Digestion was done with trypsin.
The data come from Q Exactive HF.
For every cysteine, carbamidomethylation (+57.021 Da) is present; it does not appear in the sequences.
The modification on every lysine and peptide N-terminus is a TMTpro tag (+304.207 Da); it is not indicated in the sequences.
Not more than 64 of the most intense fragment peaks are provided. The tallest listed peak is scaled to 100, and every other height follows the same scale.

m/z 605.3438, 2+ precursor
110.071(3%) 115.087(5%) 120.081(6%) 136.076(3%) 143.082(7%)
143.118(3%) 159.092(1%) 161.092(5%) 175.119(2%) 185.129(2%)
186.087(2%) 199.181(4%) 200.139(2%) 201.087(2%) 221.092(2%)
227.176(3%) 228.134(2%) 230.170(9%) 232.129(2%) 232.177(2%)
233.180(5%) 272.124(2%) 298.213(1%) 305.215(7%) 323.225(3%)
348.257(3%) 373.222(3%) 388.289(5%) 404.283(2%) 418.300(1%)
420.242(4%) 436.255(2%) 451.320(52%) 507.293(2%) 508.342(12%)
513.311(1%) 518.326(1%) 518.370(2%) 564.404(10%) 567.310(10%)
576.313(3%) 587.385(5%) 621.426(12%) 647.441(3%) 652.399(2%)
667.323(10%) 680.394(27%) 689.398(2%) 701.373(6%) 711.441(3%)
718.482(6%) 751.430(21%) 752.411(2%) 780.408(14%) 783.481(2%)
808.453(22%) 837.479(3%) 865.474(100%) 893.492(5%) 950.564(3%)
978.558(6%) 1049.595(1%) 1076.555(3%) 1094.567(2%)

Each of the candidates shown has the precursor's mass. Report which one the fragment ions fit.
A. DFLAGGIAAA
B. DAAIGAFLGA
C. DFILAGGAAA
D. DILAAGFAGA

Option A: DFLAGGIAAA.

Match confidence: confident
Peak assignments:
865.474  b6
680.394  b3
808.453  b5
751.430  b4
567.310  b2
305.215  intact tag
143.082  y2-H2O
120.081  F immonium
978.558  b7
161.092  y2
420.242  b1
950.564  a7
837.479  a6
185.129  internal LA
186.087  internal AGG
652.399  a3
228.134  internal GGI
232.129  y3
1049.595  b8